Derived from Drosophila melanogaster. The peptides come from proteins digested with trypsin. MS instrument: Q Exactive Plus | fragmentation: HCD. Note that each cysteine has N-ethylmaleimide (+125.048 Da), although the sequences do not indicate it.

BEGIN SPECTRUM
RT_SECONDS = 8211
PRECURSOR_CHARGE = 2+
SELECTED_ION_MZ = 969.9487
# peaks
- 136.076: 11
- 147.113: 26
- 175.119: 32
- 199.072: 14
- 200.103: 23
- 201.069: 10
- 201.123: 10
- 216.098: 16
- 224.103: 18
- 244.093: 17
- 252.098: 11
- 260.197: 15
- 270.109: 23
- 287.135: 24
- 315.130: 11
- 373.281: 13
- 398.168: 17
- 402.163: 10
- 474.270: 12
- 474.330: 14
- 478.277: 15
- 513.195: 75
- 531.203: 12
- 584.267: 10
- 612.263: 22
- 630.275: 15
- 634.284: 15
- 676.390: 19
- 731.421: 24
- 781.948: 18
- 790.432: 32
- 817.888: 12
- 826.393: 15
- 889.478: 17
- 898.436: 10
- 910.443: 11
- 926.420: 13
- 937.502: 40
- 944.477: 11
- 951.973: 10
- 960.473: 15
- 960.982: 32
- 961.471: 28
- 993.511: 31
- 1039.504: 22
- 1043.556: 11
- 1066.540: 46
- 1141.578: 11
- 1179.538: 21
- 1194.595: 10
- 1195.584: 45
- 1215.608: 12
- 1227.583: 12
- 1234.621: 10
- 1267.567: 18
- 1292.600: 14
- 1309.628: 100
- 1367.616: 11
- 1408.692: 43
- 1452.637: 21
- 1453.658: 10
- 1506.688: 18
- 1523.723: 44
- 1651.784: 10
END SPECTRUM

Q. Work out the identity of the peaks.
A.
- y1, 147.113
- b2-H2O, 199.072
- int. AQ, 200.103
- int. QD-CO, 216.098
- int. QD, 244.093
- y2, 260.197
- b3-H2O, 270.109
- int. SAQ, 287.135
- int. AQD, 315.130
- y3, 373.281
- b4-H2O, 398.168
- int. SAQD, 402.163
- y4, 474.330
- b5-H2O, 513.195
- b5, 531.203
- b6-H2O, 612.263
- b6, 630.275
- y6, 676.390
- y7, 790.432
- y14-NH3++, 817.888
- y14++, 826.393
- y8, 937.502
- y9, 1066.540
- y10, 1195.584
- y11-NH3, 1292.600
- y11, 1309.628
- y12, 1408.692
- y13-NH3, 1506.688
- y13, 1523.723
- y14, 1651.784

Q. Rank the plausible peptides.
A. ESAQDVNEEFNSDTLLK (confidence 99%)